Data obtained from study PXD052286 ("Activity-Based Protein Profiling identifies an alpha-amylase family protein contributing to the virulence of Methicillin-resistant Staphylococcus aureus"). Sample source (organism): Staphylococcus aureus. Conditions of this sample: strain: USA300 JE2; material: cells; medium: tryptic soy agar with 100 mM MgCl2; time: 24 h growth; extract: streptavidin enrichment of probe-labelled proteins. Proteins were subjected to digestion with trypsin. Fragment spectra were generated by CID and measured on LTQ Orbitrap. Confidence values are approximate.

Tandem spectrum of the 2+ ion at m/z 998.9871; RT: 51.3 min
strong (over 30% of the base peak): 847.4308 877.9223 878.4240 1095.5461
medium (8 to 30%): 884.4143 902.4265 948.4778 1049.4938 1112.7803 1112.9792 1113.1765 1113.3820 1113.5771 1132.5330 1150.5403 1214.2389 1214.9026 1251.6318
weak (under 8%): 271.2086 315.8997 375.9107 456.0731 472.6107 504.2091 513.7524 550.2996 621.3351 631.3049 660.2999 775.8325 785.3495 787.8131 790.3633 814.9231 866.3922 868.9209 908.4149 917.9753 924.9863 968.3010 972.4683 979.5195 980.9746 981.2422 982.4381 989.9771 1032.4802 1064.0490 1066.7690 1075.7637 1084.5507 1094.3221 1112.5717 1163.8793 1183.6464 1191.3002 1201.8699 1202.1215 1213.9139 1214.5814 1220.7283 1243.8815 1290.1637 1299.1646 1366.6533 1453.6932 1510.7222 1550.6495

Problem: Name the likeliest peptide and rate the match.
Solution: ELPFGSDGVFTPEAFVER
Confidence: confident, 99%

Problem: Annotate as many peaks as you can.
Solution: {"504.2091": "internal-PFGSD", "550.2996": "y4", "621.3351": "y5", "631.3049": "b6", "785.3495": "b8-H2O", "847.4308": "y7", "868.9209": "y16-H2O²⁺", "877.9223": "y16²⁺", "878.4240": "y16²⁺ M+1", "884.4143": "b9-H2O", "902.4265": "b9", "948.4778": "y8", "989.9771": "parent-H2O²⁺", "1049.4938": "b10", "1095.5461": "y9", "1132.5330": "b11-H2O", "1150.5403": "b11", "1251.6318": "y11", "1366.6533": "y12", "1453.6932": "y13", "1510.7222": "y14"}

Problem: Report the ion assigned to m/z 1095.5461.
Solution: mz=1095.5461; ion=y9; description=the last 9 residues (FTPEAFVER), charge 1+

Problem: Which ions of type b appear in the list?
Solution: b6, b9, b10 and b11.

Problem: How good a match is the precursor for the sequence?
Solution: Since the calculated m/z is 998.9862, the error works out to +0.9 ppm.